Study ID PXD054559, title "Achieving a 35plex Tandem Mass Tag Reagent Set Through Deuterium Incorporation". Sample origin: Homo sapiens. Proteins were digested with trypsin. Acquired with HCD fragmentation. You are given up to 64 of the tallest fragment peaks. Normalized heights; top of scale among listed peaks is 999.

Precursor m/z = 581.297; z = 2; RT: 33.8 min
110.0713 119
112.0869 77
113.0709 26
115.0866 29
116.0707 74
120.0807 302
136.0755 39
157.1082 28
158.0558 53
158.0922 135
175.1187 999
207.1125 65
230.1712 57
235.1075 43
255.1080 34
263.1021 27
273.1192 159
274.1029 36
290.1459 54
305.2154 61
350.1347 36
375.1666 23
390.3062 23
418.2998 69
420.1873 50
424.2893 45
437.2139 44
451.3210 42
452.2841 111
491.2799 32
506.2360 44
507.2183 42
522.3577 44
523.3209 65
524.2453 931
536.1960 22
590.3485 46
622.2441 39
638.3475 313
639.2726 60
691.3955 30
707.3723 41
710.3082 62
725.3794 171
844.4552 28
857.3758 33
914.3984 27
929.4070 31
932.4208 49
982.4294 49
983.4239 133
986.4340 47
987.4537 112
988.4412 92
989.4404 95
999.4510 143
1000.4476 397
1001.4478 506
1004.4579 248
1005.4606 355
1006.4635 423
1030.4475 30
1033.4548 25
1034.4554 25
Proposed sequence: [+304.2071]-FADSFDR
ID confidence: secure, 99%
Modified residues: a TMTpro tag on the N-terminus; Chemical formula: C46[13C]7H77N11[15N]2O16; Calculated monoisotopic mass: 1160.5787 Da; Species: Homo sapiens; Neutral mass: 1160.579 Da; Specificity: one end was not made by the enzyme; Stretches of unproven order: none
Peak labels: 112.0869 is R-17 immonium; 120.0807 is F immonium; 157.1082 is y1-18; 158.0922 is y1-17; 175.1187 is y1; 207.1125 is internal-SF-28; 235.1075 is internal-SF; 263.1021 is internal-FD; 273.1192 is y2-17; 274.1029 is internal-ADS; 290.1459 is y2; 305.2154 is tag ion; 350.1347 is internal-DSF; 420.1873 is y3-17; 424.2893 is a1; 437.2139 is y3; 452.2841 is b1; 506.2360 is y4-18; 507.2183 is y4-17; 523.3209 is b2; 524.2453 is y4; 622.2441 is y5-17; 638.3475 is b3; 639.2726 is y5; 707.3723 is b4-18; 710.3082 is y6; 725.3794 is b4